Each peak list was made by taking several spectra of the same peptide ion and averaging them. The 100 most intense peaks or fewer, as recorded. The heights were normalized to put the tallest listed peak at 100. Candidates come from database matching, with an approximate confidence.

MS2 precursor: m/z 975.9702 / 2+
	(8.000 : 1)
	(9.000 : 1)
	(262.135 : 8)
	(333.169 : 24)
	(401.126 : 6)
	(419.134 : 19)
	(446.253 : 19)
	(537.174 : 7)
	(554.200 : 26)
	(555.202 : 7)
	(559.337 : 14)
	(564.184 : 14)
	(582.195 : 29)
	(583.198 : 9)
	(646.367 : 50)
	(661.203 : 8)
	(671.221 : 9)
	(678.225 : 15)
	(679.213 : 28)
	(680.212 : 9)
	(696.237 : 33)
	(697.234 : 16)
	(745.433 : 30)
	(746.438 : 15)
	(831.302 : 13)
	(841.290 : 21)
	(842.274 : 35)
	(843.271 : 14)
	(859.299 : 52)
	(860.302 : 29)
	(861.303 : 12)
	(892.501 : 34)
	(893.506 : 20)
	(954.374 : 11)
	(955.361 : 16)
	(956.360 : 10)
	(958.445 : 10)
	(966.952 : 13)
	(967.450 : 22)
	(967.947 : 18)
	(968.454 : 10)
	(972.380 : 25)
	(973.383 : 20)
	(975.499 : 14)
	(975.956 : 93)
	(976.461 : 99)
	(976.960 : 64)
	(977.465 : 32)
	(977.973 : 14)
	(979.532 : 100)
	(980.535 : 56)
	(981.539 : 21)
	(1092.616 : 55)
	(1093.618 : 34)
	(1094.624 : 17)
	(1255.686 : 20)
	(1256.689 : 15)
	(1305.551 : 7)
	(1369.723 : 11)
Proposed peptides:
* TSDDYNYISFVSLLADK | 99%
Cleavages seen: 12 of 16
Residues whose order the peaks leave open: T1-D4, D16-K17
Fragment ions:
262.135: y2
333.169: y3
401.126: b4-18
419.134: b4
446.253: y4
554.200: a5
555.202: a5 isotope
559.337: y5
564.184: b5-18
582.195: b5
583.198: b5 isotope
646.367: y6
678.225: b6-18
679.213: b6-17
680.212: b6-17 isotope
696.237: b6
697.234: b6 isotope
745.433: y7
746.438: y7 isotope
831.302: a7
841.290: b7-18
842.274: b7-17
843.271: b7-17 isotope
859.299: b7
860.302: b7 isotope
861.303: b7 2nd isotope
892.501: y8
893.506: y8 isotope
954.374: b8-18
955.361: b8-17
956.360: b8-17 isotope
966.952: precursor-18^2
967.450: precursor-17^2
967.947: precursor-17^2 isotope
968.454: precursor-17^2 2nd isotope
972.380: b8
973.383: b8 isotope
975.956: precursor^2
976.461: precursor^2 isotope
976.960: precursor^2 2nd isotope
977.465: precursor^2 3rd isotope
979.532: y9
980.535: y9 isotope
981.539: y9 2nd isotope
1092.616: y10
1093.618: y10 isotope
1094.624: y10 2nd isotope
1255.686: y11
1256.689: y11 isotope
1305.551: b11
1369.723: y12

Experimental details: The sample was obtained from Zea mays. Precursor fragmentation: CID.